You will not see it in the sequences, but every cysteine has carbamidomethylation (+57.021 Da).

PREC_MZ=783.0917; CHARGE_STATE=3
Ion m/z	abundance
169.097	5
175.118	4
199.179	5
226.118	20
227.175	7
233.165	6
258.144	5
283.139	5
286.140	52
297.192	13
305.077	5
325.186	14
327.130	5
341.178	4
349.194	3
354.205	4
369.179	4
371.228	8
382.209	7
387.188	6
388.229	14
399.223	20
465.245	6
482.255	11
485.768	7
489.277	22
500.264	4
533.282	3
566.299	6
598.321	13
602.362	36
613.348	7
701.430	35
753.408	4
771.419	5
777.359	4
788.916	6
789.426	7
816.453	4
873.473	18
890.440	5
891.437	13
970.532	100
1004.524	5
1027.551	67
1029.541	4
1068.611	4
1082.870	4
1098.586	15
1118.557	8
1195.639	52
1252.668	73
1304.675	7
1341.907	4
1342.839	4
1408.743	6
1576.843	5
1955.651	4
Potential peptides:
  GDIILTGTPAGVGPAGPGDVITGGVR, 98%
Formula: C102H171N29O34 | Error: -0.4 ppm | Intensity explained: 82% | Cleavages seen: 17 of 25 | Protein: Fumarylacetoacetase-like C-terminal domain-containing protein (BJF96_g1982, A0AA45AQ68) | Organism: Verticillium dahliae | Precursor neutral mass: 2346.253 Da | Stretches of unproven order: G1-I3, L5-T6, G7-T8, P9-A10, G11-V12, G23-V25
Peak identities: 169.097 = int(PA), 175.118 = y1, 199.179 = int(II-CO), 226.118 = int(PAG), 227.175 = int(II), 258.144 = a3, 283.139 = int(GPAG), 286.140 = b3, 325.186 = int(PAGV), 327.130 = int(GPGD), 369.179 = int(PGDV), 371.228 = a4, 382.209 = int(PAGVG), 388.229 = y4, 399.223 = b4, 485.768 = y10++, 489.277 = y5, 598.321 = y13++, 602.362 = y6, 613.348 = b6, 701.430 = y7, 753.408 = b8-H2O, 771.419 = b8, 788.916 = y18++, 816.453 = y8, 873.473 = y9, 970.532 = y10, 1027.551 = y11, 1098.586 = y12, 1195.639 = y13, 1252.668 = y14, 1408.743 = y16, 1576.843 = y18

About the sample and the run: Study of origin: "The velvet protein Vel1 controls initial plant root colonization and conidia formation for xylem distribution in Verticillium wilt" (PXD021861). The biological source of the sample is Verticillium dahliae JR2. Recorded for this sample: strain: JR2; material: mycelium; medium: potato dextrose medium; time: 72 h growth; extract: GFP-Trap affinity pull-down. Protease for the digest: trypsin. MS instrument: Q Exactive HF. Multiply charged fragments may be listed at their singly charged m/z, since the data were charge-deconvoluted.